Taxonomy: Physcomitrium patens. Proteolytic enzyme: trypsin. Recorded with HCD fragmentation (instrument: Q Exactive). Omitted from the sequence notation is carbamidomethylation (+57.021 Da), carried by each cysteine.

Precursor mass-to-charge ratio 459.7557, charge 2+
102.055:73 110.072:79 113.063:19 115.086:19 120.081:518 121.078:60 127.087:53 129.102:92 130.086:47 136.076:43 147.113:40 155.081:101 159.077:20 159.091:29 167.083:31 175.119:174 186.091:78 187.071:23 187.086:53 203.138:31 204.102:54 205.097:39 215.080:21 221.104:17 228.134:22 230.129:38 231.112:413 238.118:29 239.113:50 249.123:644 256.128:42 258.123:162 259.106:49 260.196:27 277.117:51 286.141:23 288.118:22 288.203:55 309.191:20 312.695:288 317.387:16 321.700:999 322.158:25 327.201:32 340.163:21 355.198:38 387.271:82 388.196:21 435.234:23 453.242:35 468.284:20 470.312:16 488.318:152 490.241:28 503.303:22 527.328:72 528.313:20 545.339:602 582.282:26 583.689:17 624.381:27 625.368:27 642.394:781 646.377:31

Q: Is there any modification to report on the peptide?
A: No modification to report.

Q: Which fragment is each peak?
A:
175.119: y1 +R
288.203: y2 +L
387.271: y3 +V
488.318: y4 +T
545.339: y5 +G
642.394: y6 +P
321.700: y6^2+
277.117: b2 +EF
470.312: y4-H2O
527.328: y5-H2O
528.313: y5-NH3
624.381: y6-H2O
625.368: y6-NH3
312.695: y6-H2O^2+
259.106: b2-H2O
102.055: a1
249.123: a2
127.087: PG-CO internal
155.081: PG internal
159.077: GT internal
238.118: PGT-H2O internal
256.128: PGT internal
355.198: PGTV internal
468.284: PGTVL internal
120.081: Imm-F

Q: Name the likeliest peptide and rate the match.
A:
  EFPGTVLR, probability 99%

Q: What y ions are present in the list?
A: y1, y2, y3, y4, y5 and y6.

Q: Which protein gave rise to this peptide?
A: WRKY domain-containing protein (LOC112278723, A0A7I4D0Y6), residues 1057 to 1064; it is shared, with other genes numbering 1.

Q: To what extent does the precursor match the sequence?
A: Taking 459.7558 as the calculated m/z, the error equals -0.2 ppm.